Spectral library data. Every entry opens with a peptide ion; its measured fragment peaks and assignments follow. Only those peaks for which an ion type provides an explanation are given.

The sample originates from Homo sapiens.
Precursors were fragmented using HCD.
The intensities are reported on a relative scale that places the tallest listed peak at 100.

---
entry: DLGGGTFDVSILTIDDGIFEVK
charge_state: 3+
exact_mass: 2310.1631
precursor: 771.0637
productMz: [120.081,129.103,130.087,147.113,187.144,197.129,201.124,215.139,228.134,229.118,246.181,249.123,277.120,286.139,288.081,357.217,375.225,522.294,635.385,692.400,807.419,862.400,922.453,931.421,949.439,1035.543,1044.491,1136.576,1249.666]
intensity: [27.9,22.7,5.7,18.1,20.0,5.4,100.0,14.6,4.0,35.1,15.8,3.8,7.8,5.6,3.6,6.5,6.4,26.5,4.2,23.8,21.8,6.1,54.0,25.4,5.8,26.3,6.1,46.6,21.9]
annotation: ["imm. F","y1-H2O","y1-NH3","y1","internal LT-CO","internal LT-H2O","a2","internal LT","internal LGG","b2","y2","internal TF","internal FE","b3","internal DDG","y3-H2O","y3","y4","y5","y6","y7","b9","y8","b10-H2O","b10","y9","b11-H2O","y10","y11"]
Confidence: near certain